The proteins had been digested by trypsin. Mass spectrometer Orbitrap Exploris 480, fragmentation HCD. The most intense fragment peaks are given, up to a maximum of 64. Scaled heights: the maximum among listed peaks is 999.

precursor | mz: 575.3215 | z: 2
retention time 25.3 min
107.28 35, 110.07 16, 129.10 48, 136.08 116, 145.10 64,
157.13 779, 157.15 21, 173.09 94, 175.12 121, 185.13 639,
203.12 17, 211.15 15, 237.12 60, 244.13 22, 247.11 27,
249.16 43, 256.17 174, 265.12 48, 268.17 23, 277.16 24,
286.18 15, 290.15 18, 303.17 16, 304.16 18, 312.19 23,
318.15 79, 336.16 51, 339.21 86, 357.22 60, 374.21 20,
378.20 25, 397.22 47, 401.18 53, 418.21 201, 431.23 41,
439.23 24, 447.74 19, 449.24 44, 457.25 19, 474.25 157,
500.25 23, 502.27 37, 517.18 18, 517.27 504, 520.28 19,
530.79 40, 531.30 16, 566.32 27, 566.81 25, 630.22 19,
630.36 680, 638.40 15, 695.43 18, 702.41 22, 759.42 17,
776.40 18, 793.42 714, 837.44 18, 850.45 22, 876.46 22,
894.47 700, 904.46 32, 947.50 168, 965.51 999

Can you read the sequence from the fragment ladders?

With a charge of 2+, the precursor at m/z 575.3215 amounts to 1148.628 Da as a neutral molecule.

y ions read from the C-terminal end; the starting point is water plus a proton (19.018):
y1 175.12: +156.10 = R
y2 304.16: +129.04 = E
y3 418.21: +114.05 = N
y4 517.27: +99.06 = V
y5 630.36: +113.09 = L/I
y6 793.42: +163.06 = Y
y7 894.47: +101.05 = T
y8 965.51: +71.04 = A
Final y -> MH+: 184.13 = a mass that would fit A + L/I

Reading the b ions from the N-terminus, with a proton (1.007) as the start:
b2 185.13: +184.12 = a mass that would fit A + L/I
b3 256.17: +71.04 = A
b4 357.22: +101.05 = T
b5 520.28: +163.06 = Y

These singly charged ions give only part of the sequence: [184.12]ATYLVNER. Each L may be isoleucine.

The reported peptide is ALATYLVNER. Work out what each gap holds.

- AL: calculated 184.121, observed 184.12
Whole peptide: calculated 1148.619 Da, measured 1148.628.

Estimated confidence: confident
Assignments: {"immonium Y": 136.08, "int(AT-CO)": 145.10, "a2": 157.13, "int(AT)": 173.09, "y1": 175.12, "b2": 185.13, "int(TY-CO)": 237.12, "int(TY-H2O)": 247.11, "int(YL-CO)": 249.16, "b3": 256.17, "int(TY)": 265.12, "int(LAT-H2O)": 268.17, "int(YL)": 277.16, "int(LAT)": 286.18, "y2": 304.16, "int(ATY-H2O)": 318.15, "int(ATY)": 336.16, "b4-H2O": 339.21, "b4": 357.22, "int(TYL)": 378.20, "y3-NH3": 401.18, "y3": 418.21, "y7-NH3++": 439.23, "y7++": 447.74, "int(LATY)": 449.24, "y8-H2O++": 474.25, "y4-NH3": 500.25, "b5-H2O": 502.27, "y4": 517.27, "b5": 520.28, "y9-H2O++": 530.79, "parent-H2O++": 566.32, "parent-NH3++": 566.81, "y5": 630.36, "y6-NH3": 776.40, "y6": 793.42, "y7-H2O": 876.46, "y7": 894.47, "y8-H2O": 947.50, "y8": 965.51}